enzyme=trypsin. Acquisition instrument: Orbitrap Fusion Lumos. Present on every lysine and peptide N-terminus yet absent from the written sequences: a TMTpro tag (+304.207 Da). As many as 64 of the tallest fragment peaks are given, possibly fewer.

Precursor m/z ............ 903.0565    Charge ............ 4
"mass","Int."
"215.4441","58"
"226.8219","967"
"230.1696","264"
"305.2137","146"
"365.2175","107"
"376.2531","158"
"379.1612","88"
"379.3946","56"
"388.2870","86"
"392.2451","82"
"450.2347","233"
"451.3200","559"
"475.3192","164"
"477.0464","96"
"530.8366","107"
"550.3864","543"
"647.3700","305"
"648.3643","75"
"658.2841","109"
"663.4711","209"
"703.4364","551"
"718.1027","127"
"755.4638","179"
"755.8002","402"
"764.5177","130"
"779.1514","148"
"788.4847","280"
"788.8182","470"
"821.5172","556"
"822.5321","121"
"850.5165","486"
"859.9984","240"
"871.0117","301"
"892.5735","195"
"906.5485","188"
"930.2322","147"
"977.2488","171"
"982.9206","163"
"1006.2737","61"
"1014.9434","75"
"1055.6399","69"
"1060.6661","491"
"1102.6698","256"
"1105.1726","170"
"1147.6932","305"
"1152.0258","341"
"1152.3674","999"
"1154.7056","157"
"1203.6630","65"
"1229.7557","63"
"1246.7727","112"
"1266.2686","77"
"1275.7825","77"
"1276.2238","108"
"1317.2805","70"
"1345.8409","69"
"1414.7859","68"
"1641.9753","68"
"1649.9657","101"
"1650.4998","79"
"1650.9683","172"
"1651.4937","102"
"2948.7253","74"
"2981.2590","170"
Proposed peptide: AVGDGVAVKPTDKIVVSPAAGTIVK
P(correct): 99%
Chemical formula: C139[13C]28H286N32[15N]8O45
Monoisotopic mass: 3608.2023 Da
Precursor error: -1.5 ppm
Share of listed intensity explained: 55%
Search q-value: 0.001
Order not fixed by the main ion series: G3-D4, G5-K9, P10-D12, K13-I14, P18-A19
Ion assignments: y(1) at 451.3200, b(16)+++ at 821.5172, b(9)++ at 703.4364, y(2) at 550.3864, y(8) at 1060.6661, b(17)+++ at 850.5165, b(15)+++ iso1 at 788.8182, b(14)+++ iso1 at 755.8002, b(4) at 647.3700, y(9) at 1147.6932, b(15)+++ at 788.4847, y(16)++ at 1102.6698, b(12)++ at 859.9984, y(3) at 663.4711, y(6) at 892.5735, b(19)+++ at 906.5485, b(14)+++ at 755.4638, b(2) at 475.3192, b(22)+++ at 982.9206, b(1) at 376.2531, b(20)+++ at 930.2322, cleaved tag at 305.2137, y(4) at 764.5177, y(10) at 1246.7727, y(8)++ at 530.8366, b(17)-H2O++ at 1266.2686, y(11) at 1345.8409, y(10)-NH3 at 1229.7557